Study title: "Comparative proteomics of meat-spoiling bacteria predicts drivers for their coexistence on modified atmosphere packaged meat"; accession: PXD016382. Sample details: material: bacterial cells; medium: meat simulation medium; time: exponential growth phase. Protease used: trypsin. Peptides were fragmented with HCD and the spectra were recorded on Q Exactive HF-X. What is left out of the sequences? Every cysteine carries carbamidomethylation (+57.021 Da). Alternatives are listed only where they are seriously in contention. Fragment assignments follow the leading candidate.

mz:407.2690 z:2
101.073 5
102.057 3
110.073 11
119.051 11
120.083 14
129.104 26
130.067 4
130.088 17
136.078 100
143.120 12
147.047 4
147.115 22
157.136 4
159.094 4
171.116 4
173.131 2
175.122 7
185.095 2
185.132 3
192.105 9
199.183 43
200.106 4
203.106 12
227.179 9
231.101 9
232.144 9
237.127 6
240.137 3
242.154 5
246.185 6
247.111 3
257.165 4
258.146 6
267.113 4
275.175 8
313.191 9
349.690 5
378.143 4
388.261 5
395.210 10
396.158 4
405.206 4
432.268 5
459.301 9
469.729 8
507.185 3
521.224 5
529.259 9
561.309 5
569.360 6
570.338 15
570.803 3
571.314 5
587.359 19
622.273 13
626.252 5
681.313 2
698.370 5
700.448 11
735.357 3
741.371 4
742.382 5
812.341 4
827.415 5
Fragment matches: 147.115 (y1), 275.175 (y2), 388.261 (y3), 459.301 (y4), 587.359 (y5), 700.448 (y6), 227.179 (b2), 129.104 (y1-18), 130.088 (y1-17), 257.165 (y2-18), 258.146 (y2-17), 570.338 (y5-17), 199.183 (a2), 313.191 (internal IQA), 101.073 (imm(Q))
Match: IIQAIQK
Confidence in the match: high, 99%
Other possibilities: n/a
Molecular formula: C37H68N10O10; Theoretical neutral mass: 812.5120 Da; Precursor mass error: +14.1 ppm; Bonds covered: 6 of 6; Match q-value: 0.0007; Precursor neutral mass: 812.523 Da; Order not shown by the fragments: none